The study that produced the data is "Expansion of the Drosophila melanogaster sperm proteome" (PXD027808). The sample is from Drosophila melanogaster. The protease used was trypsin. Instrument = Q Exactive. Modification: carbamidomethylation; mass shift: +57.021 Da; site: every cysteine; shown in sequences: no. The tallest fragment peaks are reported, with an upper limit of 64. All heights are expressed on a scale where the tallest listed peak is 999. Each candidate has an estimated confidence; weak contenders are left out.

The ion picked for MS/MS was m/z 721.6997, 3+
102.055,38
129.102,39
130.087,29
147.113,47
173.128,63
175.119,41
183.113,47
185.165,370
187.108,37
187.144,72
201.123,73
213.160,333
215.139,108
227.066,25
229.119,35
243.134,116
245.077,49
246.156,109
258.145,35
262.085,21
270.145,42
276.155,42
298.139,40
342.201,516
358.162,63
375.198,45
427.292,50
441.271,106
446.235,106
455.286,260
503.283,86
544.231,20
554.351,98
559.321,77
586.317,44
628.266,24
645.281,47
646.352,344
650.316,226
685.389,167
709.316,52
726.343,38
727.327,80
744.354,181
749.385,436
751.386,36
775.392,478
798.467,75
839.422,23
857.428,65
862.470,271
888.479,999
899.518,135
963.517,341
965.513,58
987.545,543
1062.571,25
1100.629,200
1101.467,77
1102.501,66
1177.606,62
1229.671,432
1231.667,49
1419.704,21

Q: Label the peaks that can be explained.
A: 147.113: y1+ | 276.155: y2+ | 503.283: y4+ | 650.316: y5+ | 749.385: y6+ | 375.198: y6++ | 862.470: y7+ | 963.517: y8+ | 1177.606: y10+ | 201.123: b2+ | 645.281: b7+ | 744.354: b8+ | 857.428: b9+ | 129.102: y1-H2O+ | 130.087: y1-NH3+ | 258.145: y2-H2O+ | 586.317: y5-CH4SO+ | 685.389: y6-CH4SO+ | 798.467: y7-CH4SO+ | 899.518: y8-CH4SO+ | 751.386: y13-NH3++ | 183.113: b2-H2O+ | 270.145: b3-H2O+ | 726.343: b8-H2O+ | 727.327: b8-NH3+ | 839.422: b9-H2O+ | 173.128: a2+ | 358.162: LED internal | 102.055: imm. E

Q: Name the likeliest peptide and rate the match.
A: LSSAGDNVLEDVTLVM(ox)NLEK 0.99
Probable co-eluting peptide: IVELVLESLAEAR, 2+, precursor 721.42. Ions: 175.119: y1+ | 213.160: b2+ | 246.156: y2+ | 342.201: b3+ | 446.235: y4+ | 455.286: b4+ | 554.351: b5+ | 559.321: y5+ | 646.352: y6+ | 775.392: y7+ | 888.479: y8+ | 987.545: y9+ | 1100.629: y10+ | 1229.671: y11+